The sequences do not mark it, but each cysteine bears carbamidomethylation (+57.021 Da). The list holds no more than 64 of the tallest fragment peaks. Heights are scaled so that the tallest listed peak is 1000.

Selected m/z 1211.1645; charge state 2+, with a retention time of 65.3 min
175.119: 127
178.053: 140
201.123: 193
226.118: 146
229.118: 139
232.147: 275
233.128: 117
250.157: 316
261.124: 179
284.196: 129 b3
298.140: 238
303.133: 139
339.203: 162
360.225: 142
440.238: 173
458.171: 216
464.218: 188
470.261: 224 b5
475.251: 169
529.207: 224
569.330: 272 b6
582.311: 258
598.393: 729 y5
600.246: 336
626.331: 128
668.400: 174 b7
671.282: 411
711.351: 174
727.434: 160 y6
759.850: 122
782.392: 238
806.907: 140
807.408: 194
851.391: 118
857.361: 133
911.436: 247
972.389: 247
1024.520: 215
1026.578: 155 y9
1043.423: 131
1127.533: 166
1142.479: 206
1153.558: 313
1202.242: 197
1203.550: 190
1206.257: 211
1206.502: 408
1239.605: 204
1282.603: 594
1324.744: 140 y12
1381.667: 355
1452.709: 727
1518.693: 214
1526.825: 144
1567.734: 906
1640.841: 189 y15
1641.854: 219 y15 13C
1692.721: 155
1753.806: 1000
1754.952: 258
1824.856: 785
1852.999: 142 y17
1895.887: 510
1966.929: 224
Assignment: VALADVVLDNSGQIADLEPQIIK, 90%
PTMs: none
Formula: C107H181N27O36
Mass error: -0.7 ppm
Share of listed intensity explained: 15%
Cleavages seen: 9 of 22
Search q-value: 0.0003
From protein: Dephospho-CoA kinase (coaE, Q55515)
Protein positions: 174-196
Species: Synechocystis sp.
Residues whose order the peaks leave open: V1-L3, A4-D5, D9-S11, G12-I14, A15-L17, P19-K23

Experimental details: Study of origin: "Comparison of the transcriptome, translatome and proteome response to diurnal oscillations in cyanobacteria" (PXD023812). Organism of origin: Synechocystis sp. PCC 6803 substr. GT-I. Sample details: strain: PCC 6803 substrain GT-I; material: cells; medium: BG-11; setting: turbidostat photobioreactor, artificial day-night light regime, 7% CO2. The proteins were cleaved with trypsin. Note that the data were acquired on Q Exactive HF with HCD fragmentation.